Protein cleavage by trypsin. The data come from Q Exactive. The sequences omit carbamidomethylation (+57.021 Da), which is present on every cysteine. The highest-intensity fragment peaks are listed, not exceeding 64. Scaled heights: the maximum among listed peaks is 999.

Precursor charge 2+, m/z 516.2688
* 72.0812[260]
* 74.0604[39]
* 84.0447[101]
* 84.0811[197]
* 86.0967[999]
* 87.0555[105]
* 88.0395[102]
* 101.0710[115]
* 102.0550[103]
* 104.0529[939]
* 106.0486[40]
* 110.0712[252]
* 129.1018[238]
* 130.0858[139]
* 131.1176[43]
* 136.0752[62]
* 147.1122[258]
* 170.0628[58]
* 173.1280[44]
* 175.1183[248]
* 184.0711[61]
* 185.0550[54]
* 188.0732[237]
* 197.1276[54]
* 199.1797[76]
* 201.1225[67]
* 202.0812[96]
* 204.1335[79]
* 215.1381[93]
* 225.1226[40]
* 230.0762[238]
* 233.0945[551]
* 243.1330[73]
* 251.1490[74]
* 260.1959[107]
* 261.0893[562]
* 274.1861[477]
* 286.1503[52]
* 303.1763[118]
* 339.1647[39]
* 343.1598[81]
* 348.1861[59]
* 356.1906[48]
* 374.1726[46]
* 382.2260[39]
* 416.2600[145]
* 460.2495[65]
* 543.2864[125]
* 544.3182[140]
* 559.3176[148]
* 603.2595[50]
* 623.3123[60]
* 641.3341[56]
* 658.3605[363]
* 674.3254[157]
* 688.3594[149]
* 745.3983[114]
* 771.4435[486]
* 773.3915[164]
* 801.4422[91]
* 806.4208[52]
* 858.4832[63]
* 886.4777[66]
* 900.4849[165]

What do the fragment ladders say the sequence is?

Since the precursor at m/z 516.2688 has charge 2+, its neutral mass is 1030.523 Da.

Beginning at water plus a proton (19.018), read the y ions from the C-terminus:
y1 175.1183: +156.1005 = R
y2 303.1763: +128.0580 = Q
y3 416.2600: +113.0837 = L/I
y4 544.3182: +128.0582 = Q
y5 658.3605: +114.0423 = N
y6 771.4435: +113.0830 = L/I
y7 900.4849: +129.0414 = E
Beyond the last y ion, up to the whole peptide (MH+): 131.05 = M

Reading the b ions from the N-terminus, with a proton (1.007) as the start:
b2 261.0893: +260.0820 = maybe E + M; order not shown
b3 374.1726: +113.0833 = L/I

For the matched peptide, MELNQLQR, the calculated mass is 1030.523 Da. These steps cannot tell L from I.

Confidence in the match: 0.99
Annotated peaks: immonium E-H2O at 84.0447, immonium L/I at 86.0967, immonium N at 87.0555, immonium Q at 101.0710, immonium E at 102.0550, immonium M at 104.0529, y1 at 175.1183, internal EL-CO at 215.1381, internal EL-H2O at 225.1226, a2 at 233.0945, internal EL at 243.1330, b2 at 261.0893, y2-NH3 at 286.1503, y2 at 303.1763, internal LNQ at 356.1906, b3 at 374.1726, y3 at 416.2600, y4 at 544.3182, y5-NH3 at 641.3341, y5 at 658.3605, y6 at 771.4435, y7 at 900.4849